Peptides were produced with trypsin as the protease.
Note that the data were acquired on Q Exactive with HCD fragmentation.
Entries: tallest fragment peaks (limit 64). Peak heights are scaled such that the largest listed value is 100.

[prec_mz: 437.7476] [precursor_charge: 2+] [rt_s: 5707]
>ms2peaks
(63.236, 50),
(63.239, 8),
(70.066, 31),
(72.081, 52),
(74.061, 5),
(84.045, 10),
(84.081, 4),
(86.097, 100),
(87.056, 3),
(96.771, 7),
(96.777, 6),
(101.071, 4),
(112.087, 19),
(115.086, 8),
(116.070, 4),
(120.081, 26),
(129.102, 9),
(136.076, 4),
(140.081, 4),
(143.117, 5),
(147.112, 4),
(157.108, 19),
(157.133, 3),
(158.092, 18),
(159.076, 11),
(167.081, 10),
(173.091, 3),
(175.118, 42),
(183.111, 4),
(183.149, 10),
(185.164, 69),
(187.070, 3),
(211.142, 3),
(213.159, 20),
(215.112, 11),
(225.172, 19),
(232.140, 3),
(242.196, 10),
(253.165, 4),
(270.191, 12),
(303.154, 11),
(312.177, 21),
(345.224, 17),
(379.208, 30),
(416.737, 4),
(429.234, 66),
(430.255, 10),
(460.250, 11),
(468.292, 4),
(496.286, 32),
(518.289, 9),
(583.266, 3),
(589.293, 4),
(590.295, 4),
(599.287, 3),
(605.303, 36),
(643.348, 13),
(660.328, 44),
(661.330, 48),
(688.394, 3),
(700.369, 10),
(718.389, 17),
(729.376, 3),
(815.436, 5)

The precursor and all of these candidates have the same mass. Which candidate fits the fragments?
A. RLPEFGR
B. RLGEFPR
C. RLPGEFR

A

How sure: 98%
Peak labels: 86.097 immonium L/I, 429.234 precursor-NH3++, 175.118 y1+, 605.303 y5+, 496.286 b4+, 70.066 immonium P, 379.208 y3+, 120.081 immonium F, 112.087 immonium R-NH3, 157.108 y1-H2O+, 158.092 y1-NH3+, 718.389 y6+, 643.348 b5+, 270.191 b2+, 215.112 y2-NH3+, 303.154 y5++, 700.369 b6+, 183.149 internal LP-CO, 84.045 immonium E-H2O, 242.196 a2+, 253.165 b2-NH3+, 468.292 a4+, 211.142 internal LP, 232.140 y2+
Apparently also in the isolation window: LVAEDLGR/2 at m/z 436.74, with 213.159 b2+, 345.224 y3+, 460.250 y4+, 589.293 y5+, 660.328 y6+